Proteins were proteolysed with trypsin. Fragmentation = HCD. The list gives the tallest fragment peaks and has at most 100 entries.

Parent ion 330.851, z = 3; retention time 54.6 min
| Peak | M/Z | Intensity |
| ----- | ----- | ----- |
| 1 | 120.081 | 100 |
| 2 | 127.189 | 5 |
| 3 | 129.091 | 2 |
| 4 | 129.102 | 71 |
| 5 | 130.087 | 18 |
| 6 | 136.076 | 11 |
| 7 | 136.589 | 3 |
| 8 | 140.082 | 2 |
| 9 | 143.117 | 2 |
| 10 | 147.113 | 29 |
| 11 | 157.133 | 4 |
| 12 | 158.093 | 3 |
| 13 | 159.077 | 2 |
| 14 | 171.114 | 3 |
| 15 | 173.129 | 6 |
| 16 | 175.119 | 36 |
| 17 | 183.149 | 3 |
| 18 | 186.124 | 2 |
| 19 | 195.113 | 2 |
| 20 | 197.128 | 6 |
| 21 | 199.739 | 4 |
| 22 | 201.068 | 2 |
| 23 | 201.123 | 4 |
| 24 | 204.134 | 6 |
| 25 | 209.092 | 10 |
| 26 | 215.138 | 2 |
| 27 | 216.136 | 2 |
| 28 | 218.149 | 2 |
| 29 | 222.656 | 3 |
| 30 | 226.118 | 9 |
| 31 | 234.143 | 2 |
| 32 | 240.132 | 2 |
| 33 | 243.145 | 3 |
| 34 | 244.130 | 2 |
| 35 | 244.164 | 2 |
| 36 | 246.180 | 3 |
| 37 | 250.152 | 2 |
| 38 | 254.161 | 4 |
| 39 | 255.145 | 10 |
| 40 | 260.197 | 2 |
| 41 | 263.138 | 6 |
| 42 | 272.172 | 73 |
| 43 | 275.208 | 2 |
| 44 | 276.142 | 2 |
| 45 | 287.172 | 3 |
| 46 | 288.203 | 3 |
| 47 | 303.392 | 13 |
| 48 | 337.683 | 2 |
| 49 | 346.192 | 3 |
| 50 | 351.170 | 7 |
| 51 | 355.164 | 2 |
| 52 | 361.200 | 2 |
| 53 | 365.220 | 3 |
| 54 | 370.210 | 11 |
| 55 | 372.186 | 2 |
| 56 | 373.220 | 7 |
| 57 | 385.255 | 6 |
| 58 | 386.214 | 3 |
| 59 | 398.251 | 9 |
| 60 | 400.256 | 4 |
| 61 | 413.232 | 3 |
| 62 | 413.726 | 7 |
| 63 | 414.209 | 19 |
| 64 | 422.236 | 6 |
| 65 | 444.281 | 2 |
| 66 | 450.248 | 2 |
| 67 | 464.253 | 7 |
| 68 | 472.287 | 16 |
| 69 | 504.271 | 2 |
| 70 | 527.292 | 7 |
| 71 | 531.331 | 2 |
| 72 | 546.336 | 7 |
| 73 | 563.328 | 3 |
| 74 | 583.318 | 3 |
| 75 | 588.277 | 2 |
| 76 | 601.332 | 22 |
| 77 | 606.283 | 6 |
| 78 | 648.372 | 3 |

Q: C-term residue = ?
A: R, that is, arginine.

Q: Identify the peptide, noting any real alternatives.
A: FNKESLPR
ID confidence: 99%

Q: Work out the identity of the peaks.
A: 175.119 -> y(1), 272.172 -> y(2), 136.589 -> y(2)(2+), 385.255 -> y(3), 472.287 -> y(4), 601.332 -> y(5), 365.220 -> y(6)(2+), 422.236 -> y(7)(2+), 606.283 -> b(5), 158.093 -> y(1)-NH3, 254.161 -> y(2)-H2O, 255.145 -> y(2)-NH3, 583.318 -> y(5)-H2O, 413.232 -> y(7)-H2O(2+), 413.726 -> y(7)-NH3(2+), 588.277 -> b(5)-H2O, 173.129 -> int SL-CO, 201.123 -> int SL, 243.145 -> int NK, 372.186 -> int NKE, 120.081 -> imm. F

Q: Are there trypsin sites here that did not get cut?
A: 1, after K3.

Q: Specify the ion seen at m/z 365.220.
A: m/z 365.220: y(6)(2+), the last 6 residues (KESLPR), charge 2+.

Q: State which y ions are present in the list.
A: y1, y2, y3, y4, y5, y6 and y7.